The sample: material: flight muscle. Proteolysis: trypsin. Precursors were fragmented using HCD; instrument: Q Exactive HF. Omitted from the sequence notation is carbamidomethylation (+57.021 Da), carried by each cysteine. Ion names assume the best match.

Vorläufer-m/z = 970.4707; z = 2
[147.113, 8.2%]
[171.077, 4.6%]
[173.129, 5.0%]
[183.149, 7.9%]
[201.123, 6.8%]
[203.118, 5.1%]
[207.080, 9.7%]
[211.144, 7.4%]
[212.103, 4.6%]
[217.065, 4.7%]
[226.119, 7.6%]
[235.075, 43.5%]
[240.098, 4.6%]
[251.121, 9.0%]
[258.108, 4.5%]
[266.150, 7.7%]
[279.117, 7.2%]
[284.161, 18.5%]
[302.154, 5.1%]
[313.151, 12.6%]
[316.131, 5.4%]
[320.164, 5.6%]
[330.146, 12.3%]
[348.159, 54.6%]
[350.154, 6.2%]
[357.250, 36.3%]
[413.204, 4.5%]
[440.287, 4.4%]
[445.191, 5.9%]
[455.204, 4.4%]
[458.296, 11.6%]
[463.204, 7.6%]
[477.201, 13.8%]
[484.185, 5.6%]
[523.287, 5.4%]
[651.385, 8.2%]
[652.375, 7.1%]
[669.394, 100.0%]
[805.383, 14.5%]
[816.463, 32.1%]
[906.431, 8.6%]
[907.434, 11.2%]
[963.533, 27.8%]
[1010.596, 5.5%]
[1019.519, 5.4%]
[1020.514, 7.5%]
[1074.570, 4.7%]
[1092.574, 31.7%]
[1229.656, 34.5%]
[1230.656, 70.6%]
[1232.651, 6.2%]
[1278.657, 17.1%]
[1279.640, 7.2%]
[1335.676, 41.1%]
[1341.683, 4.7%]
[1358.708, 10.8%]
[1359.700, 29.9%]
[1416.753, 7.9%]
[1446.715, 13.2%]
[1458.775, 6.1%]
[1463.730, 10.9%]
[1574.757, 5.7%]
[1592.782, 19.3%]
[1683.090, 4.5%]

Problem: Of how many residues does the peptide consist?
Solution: Residues: 16.

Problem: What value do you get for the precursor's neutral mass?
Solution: Neutral mass = 2 × (m/z − 1.00728) = 1938.927 Da.

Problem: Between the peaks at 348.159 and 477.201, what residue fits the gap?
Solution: Subtraction gives 129.042, which matches the residue mass of glutamate (E) (129.043).

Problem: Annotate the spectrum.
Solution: 147.113 [y1]; 357.250 [y3]; 458.296 [y4]; 669.394 [y6]; 816.463 [y7]; 963.533 [y8]; 1092.574 [y9]; 1278.657 [y10]; 1335.676 [y11]; 1463.730 [y12]; 1592.782 [y13]; 235.075 [b2]; 348.159 [b3]; 477.201 [b4]; 440.287 [y4-H2O]; 651.385 [y6-H2O]; 1074.570 [y9-H2O]; 1446.715 [y12-NH3]; 1574.757 [y13-H2O]; 171.077 [b2-CH4SO]; 217.065 [b2-H2O]; 284.161 [b3-CH4SO]; 330.146 [b3-H2O]; 413.204 [b4-CH4SO]; 207.080 [a2]; 320.164 [a3]; 173.129 [internal SI-CO]; 183.149 [internal PI-CO]; 201.123 [internal SI]; 211.144 [internal PI]; 212.103 [internal PN]; 240.098 [internal EQ-H2O]; 258.108 [internal EQ]; 313.151 [internal PNT]; 316.131 [internal WE]; 523.287 [internal PNTPI]

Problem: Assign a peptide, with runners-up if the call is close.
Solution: M(ox)SIEQGWEFFPNTPIK, probability 0.99
Probably mixed in: FMTTVEPLLTPEEFQR (2+), giving 279.117 [b2]; 805.383 [y6]; 906.431 [y7]; 1019.519 [y8]; 1229.656 [y10]